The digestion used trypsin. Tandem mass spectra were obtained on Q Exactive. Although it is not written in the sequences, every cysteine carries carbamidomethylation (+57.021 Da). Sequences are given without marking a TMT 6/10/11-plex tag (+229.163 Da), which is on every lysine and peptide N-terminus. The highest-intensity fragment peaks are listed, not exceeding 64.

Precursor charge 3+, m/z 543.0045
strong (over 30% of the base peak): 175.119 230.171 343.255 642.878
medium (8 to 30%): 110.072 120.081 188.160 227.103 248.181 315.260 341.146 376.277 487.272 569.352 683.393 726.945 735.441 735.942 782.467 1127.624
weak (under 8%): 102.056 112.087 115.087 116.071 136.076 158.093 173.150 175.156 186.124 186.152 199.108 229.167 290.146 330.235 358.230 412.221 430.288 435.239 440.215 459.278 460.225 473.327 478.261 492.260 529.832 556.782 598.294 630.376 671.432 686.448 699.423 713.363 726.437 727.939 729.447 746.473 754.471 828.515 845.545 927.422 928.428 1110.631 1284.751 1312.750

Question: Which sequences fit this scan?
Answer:
- LPENVVVKDR (confidence 99%)

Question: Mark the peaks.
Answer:
  102.056 Imm-E
  112.087 Imm-R-17
  158.093 y1-17
  175.119 y1
  230.171 intact tag
  290.146 y2
  315.260 a1
  341.146 int PEN
  343.255 b1
  440.215 int PENV
  529.832 y7^2+
  569.352 b3
  630.376 y3-17
  642.878 y9^2+
  671.432 int VVKD
  683.393 b4
  726.945 b9^2+
  729.447 y4-17
  746.473 y4
  754.471 a5
  782.467 b5
  828.515 y5-17
  845.545 y5
  1284.751 y9

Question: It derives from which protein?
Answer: Serpin A3-3 (SERPINA3-3, Q3ZEJ6), residues 25 to 34; number of other genes with the same peptide: 1.

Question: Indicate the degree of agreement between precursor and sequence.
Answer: The expected m/z is 543.0030, making the error +2.8 ppm.

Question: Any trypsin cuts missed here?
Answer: The number of missed sites is 1: after K8.

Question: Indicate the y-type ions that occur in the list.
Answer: y1, y2, y4, y5, y7 and y9.